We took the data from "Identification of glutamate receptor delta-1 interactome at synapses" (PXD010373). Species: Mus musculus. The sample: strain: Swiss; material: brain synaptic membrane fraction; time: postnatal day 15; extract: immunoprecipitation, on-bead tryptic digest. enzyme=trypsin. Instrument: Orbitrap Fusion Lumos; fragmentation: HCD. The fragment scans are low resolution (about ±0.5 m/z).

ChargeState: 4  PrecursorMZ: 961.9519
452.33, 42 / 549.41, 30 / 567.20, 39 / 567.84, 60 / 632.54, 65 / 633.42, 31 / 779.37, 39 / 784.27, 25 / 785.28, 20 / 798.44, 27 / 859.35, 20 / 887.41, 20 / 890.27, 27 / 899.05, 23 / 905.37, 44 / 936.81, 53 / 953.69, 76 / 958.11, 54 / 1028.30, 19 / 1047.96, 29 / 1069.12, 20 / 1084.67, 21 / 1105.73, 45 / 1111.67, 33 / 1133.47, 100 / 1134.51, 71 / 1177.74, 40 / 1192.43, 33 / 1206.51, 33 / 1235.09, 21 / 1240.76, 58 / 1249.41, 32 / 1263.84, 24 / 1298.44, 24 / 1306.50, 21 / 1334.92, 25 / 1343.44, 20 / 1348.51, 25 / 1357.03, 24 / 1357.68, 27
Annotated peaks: 549.41 (y5), 779.37 (y7), 1133.47 (y10), 1348.51 (y12), 1111.67 (y30+++), 784.27 (b7), 1240.76 (b11), 1047.96 (b18++), 1249.41 (b23++), 1306.50 (b24++), 1357.03 (b25++), 1134.51 (y10 iso1)
Candidates, best first:
* QLGLTRDPFPDVVRLEEQDSGGSNTPEQDDTSEGR, probability 0.90
Theoretical neutral mass: 3843.7783 Da
Precursor mass error: +0.0 ppm
Cleavages seen: 9 of 34
Protein: Microtubule-associated serine/threonine-protein kinase 1 (Mast1, Q9R1L5)
Position in protein: 327-361
Organism: Mus musculus
Precursor neutral mass: 3843.778 Da
Residues whose order the peaks leave open: Q1-T5, R6-D7, P8-D11, V12-Q18, D19-S23, P26-Q28, T31-R35